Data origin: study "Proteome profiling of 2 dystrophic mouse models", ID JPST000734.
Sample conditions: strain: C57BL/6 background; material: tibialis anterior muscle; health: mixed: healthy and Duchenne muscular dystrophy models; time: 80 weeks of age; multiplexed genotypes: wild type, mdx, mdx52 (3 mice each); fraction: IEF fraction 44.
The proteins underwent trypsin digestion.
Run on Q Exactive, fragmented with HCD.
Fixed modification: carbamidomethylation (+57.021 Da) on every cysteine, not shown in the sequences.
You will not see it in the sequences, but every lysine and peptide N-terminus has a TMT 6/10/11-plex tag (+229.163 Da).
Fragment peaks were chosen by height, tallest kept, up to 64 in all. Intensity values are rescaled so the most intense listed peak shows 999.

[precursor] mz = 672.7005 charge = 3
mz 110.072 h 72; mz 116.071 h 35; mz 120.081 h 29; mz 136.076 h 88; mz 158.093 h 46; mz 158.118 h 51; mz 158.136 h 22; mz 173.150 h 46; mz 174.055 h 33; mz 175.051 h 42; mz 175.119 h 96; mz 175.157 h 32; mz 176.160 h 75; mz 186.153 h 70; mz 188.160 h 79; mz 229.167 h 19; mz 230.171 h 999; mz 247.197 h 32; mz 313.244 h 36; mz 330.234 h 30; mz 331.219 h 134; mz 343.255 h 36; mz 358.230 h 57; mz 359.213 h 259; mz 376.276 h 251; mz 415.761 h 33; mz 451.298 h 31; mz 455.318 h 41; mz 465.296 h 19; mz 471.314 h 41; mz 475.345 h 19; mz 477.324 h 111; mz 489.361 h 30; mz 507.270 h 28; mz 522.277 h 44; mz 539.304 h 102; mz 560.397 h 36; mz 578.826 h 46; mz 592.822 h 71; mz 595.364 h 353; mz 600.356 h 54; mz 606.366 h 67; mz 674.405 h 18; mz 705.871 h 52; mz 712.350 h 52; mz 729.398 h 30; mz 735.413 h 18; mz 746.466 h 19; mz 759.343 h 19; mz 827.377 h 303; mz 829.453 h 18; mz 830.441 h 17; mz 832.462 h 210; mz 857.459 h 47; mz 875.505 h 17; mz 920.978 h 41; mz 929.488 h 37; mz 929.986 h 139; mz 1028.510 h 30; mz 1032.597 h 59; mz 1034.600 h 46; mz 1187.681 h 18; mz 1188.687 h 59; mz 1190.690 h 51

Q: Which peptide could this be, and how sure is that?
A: EYW(+3.99)DKPEETK
Confidence: fairly high

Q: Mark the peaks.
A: 376.28 (y1 +K) | 477.32 (y2 +T) | 606.37 (y3 +E) | 735.41 (y4 +E) | 832.46 (y5 +P) | 595.36 (y6^2+ +K) | 829.45 (y9^2+ +YW(+3.99)D) | 359.21 (b1 +E) | 522.28 (b2 +Y) | 712.35 (b3 +W(+3.99)) | 827.38 (b4 +D) | 592.82 (b5^2+ +K) | 705.87 (b7^2+ +PE) | 331.22 (a1) | 136.08 (imm(Y)) | 230.17 (whole tag)

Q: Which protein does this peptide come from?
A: Malonate--CoA ligase ACSF3, mitochondrial (Acsf3, Q3URE1), residues 433 to 442.

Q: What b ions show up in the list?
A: b1, b2, b3, b4, b5 and b7.

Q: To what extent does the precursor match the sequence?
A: The calculated m/z comes out at 672.7013, for an error of -1.2 ppm.

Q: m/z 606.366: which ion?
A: Ion: y3. m/z: 606.366. Corresponds to the last 3 residues (ETK), charge 1+.